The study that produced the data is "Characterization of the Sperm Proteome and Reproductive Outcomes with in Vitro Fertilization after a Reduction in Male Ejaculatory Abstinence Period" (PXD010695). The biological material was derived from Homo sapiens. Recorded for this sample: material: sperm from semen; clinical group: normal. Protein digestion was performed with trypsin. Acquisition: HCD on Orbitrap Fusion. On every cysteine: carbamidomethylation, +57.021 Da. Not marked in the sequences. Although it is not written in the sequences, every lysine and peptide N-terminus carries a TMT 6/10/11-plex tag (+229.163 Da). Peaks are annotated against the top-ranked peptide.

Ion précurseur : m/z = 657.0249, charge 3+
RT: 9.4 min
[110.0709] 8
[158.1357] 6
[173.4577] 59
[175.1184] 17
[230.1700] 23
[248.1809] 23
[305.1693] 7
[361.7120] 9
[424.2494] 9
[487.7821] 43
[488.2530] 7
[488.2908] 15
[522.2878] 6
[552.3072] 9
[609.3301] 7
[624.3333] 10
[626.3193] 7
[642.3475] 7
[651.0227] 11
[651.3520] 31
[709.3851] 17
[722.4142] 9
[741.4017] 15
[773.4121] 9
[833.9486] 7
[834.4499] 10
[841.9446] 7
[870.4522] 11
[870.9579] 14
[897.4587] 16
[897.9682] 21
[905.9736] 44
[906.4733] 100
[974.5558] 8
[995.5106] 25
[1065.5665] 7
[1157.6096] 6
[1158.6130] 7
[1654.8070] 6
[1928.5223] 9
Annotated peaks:
| m/z | ion |
|---|---|
| 175.12 | y1 +R |
| 488.25 | y4 +GQQ |
| 974.56 | y6 +KE |
| 487.78 | y6 2+ |
| 624.33 | y9 2+ +TGD |
| 709.39 | y11 2+ +GI |
| 773.41 | y12 2+ +Q |
| 841.94 | y13 2+ +H |
| 424.25 | b2 +GH |
| 552.31 | b3 +Q |
| 609.33 | b4 +G |
| 305.17 | b4 2+ |
| 722.41 | b5 +I |
| 361.71 | b5 2+ |
| 995.51 | b8 +TGD |
| 741.40 | b10 2+ +KE |
| 833.95 | b12 2+ +GQ |
| 897.97 | b13 2+ +Q |
| 651.02 | precursor-H2O 3+ |
| 651.35 | precursor-NH3 3+ |
| 110.07 | imm(H) |
| 230.17 | cleaved tag |
| 834.45 | b12 2+ isotope |
Match: GHQGITGDKEGQQR [99%]
Chemical formula: C76[13C]8H139N25[15N]2O27
Monoisotopic mass: 1968.0543 Da
Intensity explained: 48%
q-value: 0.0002
From protein: Nonsense-mediated mRNA decay factor SMG7 (SMG7, Q92540)
Position in protein: 439-452
Neutral mass: 1968.053 Da
Order not fixed by the main ion series: T6-D8, K9-E10, G11-Q12